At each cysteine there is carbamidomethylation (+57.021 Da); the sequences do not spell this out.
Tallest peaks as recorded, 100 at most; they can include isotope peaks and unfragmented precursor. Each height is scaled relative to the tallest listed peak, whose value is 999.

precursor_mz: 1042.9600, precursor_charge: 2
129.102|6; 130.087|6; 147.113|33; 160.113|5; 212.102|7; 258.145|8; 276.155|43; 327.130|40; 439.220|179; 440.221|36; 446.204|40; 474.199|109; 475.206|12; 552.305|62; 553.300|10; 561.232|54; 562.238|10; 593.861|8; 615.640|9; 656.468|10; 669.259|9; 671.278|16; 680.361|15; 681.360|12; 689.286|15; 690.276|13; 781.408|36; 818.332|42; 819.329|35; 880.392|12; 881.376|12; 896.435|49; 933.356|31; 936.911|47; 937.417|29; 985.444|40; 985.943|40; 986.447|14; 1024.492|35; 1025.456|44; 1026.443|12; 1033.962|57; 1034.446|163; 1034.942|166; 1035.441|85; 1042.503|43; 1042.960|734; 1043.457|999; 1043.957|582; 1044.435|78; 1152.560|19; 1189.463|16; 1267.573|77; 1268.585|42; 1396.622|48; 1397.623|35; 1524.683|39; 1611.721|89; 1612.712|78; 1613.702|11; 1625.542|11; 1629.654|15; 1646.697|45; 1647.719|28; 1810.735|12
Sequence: DPNFSQEDQQDTQIYEK (99%)
Modifications: none
Formula: C88H129N23O36
Bonds covered: 16 of 16
From protein: DNA replication licensing factor MCM3 (MCM3, P25205)
Taxon: Homo sapiens
Precursor neutral mass: 2083.905 Da
Order not fixed by the main ion series: none
Annotation: 129.102 = y1-H2O | 130.087 = y1-NH3 | 147.113 = y1 | 212.102 = int PN | 258.145 = y2-H2O | 276.155 = y2 | 327.130 = b3 | 439.220 = y3 | 440.221 = y3 M+1 | 446.204 = a4 | 474.199 = b4 | 475.206 = b4 M+1 | 552.305 = y4 | 561.232 = b5 | 562.238 = b5 M+1 | 671.278 = b6-H2O | 680.361 = y5 | 681.360 = y5 M+1 | 689.286 = b6 | 781.408 = y6 | 818.332 = b7 | 819.329 = b7 M+1 | 896.435 = y7 | 933.356 = b8 | 936.911 = y15 2+ | 937.417 = y15 2+ M+1 | 985.444 = y16 2+ | 985.943 = y16 2+ M+1 | 986.447 = y16 2+ M+2 | 1024.492 = y8 | 1033.962 = prec-H2O 2+ | 1034.446 = prec-NH3 2+ | 1034.942 = prec-NH3 2+ M+1 | 1035.441 = prec-NH3 2+ M+2 | 1042.960 = prec 2+ | 1043.457 = prec 2+ M+1 | 1043.957 = prec 2+ M+2 | 1152.560 = y9 | 1189.463 = b10 | 1267.573 = y10 | 1268.585 = y10 M+1 | 1396.622 = y11 | 1397.623 = y11 M+1 | 1524.683 = y12 | 1611.721 = y13 | 1612.712 = y13 M+1 | 1613.702 = y13 M+2 | 1629.654 = b14-NH3 | 1646.697 = b14

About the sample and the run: Organism(s): Homo sapiens. Fragmentation: HCD.